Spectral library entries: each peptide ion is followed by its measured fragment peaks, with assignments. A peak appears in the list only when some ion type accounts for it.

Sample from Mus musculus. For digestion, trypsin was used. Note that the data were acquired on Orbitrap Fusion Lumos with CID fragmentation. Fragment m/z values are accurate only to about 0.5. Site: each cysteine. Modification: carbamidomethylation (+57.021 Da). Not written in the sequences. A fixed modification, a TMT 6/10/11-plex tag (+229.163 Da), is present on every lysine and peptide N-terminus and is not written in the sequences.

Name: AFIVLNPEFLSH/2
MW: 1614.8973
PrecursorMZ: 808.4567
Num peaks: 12
561.32 17 b(3)+
660.29 51 b(4)+
729.19 33 y(6)+
730.30 16 y(6)+ M+1
773.25 38 b(5)+
799.04 100 p-H2O++
887.41 88 b(6)+
888.52 18 b(6)+ M+1
1113.44 28 b(8)+
1260.65 24 b(9)+
1373.74 45 b(10)+
1460.90 43 b(11)+
Chance of being right: 99%